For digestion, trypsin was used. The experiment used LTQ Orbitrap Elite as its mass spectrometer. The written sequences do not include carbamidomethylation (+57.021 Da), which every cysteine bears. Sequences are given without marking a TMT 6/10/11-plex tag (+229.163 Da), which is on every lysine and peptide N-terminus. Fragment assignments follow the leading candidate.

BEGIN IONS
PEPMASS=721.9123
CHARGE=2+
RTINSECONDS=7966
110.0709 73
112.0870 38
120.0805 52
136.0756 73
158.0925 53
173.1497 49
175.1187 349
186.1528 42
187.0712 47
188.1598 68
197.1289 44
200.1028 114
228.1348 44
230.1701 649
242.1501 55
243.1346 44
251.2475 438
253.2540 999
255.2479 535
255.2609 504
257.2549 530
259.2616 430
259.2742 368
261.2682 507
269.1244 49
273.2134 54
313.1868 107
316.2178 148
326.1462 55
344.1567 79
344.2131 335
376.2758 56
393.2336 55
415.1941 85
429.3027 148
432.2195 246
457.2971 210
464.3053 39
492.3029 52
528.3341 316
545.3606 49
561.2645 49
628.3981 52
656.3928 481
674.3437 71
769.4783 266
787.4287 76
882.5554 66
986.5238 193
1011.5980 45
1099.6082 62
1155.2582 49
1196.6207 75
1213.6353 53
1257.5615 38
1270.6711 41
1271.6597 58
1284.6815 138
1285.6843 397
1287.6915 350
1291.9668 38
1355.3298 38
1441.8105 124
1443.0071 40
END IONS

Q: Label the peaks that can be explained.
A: 230.1701 [intact tag], 656.3928 [b4], 175.1187 [y1], 344.2131 [b1], 528.3341 [b3], 769.4783 [b5], 432.2195 [y4], 457.2971 [b2], 986.5238 [y9], 429.3027 [a2], 316.2178 [a1], 313.1868 [int LAQ], 415.1941 [y4-NH3], 344.1567 [y3-NH3], 787.4287 [y7], 674.3437 [y6], 882.5554 [b6], 1099.6082 [y10], 158.0925 [y1-NH3], 628.3981 [a4], 561.2645 [y5], 1011.5980 [b7], 112.0870 [immonium R-NH3]

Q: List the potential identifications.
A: NLAQILEAGER (0.99)

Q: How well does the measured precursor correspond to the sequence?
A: We calculate m/z 721.9119, so the error is +0.6 ppm.

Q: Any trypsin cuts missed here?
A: No.